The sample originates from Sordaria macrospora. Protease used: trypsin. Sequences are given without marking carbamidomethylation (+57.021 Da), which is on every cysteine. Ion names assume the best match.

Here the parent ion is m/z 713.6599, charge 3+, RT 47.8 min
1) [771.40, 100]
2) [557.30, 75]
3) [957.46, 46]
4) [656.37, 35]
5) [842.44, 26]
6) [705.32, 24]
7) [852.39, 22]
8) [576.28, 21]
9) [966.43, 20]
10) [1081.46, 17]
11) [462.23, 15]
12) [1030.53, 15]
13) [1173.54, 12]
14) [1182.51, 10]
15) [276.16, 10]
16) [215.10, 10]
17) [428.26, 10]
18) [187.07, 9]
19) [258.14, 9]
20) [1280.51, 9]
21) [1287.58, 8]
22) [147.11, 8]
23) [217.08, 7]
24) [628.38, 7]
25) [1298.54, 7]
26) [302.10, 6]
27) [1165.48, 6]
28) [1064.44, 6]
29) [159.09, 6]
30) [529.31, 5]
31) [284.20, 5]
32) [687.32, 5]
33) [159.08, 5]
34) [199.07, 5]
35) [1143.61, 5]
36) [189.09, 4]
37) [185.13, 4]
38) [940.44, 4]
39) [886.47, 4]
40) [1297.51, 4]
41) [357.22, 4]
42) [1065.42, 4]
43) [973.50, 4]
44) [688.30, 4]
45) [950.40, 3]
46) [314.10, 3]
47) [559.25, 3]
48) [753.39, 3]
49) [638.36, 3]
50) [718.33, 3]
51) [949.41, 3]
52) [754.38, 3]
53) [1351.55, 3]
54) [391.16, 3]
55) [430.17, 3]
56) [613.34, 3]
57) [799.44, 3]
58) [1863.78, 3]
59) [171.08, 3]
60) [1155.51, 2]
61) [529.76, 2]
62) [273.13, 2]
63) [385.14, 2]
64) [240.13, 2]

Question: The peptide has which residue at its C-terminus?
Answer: The residue is lysine (K).

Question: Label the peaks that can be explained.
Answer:
276.16  y(2) +EK
462.23  y(3) +W
576.28  y(4) +N
705.32  y(5) +E
852.39  y(6) +F
966.43  y(7) +N
1081.46  y(8) +D
1182.51  y(9) +T
357.22  b(3) +RLS
428.26  b(4) +A
557.30  b(5) +E
656.37  b(6) +V
771.40  b(7) +D
842.44  b(8) +A
957.46  b(9) +D
529.76  b(10)²⁺ +T
1173.54  b(11) +D
1287.58  b(12) +N
258.14  y(2)-H2O
559.25  y(4)-NH3
687.32  y(5)-H2O
949.41  y(7)-NH3
1064.44  y(8)-NH3
1165.48  y(9)-NH3
1280.51  y(10)-NH3
1351.55  y(11)-NH3
638.36  b(6)-H2O
753.39  b(7)-H2O
754.38  b(7)-NH3
940.44  b(9)-NH3
529.31  a(5)
628.38  a(6)
159.08  internal-SA
187.07  internal-DA
189.09  internal-DT-CO
199.07  internal-DT-H2O
215.10  internal-VD
217.08  internal-DT
302.10  internal-DAD
391.16  internal-NFE
430.17  internal-ENW
159.09  Imm-W

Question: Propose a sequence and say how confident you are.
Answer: {"RLSAEVDADTDNFENWEK": "99%"}
Probably co-isolated: LAVIGSSSVVNPAGR [z=2] - b(2) 185.13, b(3) 284.20, y(6) 613.34, y(8) 799.44, y(9) 886.47, y(10) 973.50, y(11) 1030.53, y(12) 1143.61